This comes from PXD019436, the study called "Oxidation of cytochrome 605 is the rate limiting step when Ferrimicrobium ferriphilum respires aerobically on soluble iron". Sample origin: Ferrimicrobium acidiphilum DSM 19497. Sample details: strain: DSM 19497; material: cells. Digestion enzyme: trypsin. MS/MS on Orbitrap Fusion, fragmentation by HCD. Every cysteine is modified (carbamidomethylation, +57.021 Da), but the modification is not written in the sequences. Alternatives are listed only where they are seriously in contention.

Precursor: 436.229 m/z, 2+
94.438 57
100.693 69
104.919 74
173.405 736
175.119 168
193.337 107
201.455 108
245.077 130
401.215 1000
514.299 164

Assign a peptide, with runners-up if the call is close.
1. EDLIPER [0.99]

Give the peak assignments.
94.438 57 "?"
100.693 69 "?"
104.919 74 "?"
173.405 736 "?"
175.119 168 "y1+"
193.337 107 "?"
201.455 108 "?"
245.077 130 "b2+"
401.215 1000 "y3+"
514.299 164 "y4+"

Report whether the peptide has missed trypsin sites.
No.

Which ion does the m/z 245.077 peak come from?
You are looking at b2+ at m/z 245.077, which corresponds to the first 2 residues (ED), charge 1+.

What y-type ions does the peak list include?
y1, y3 and y4.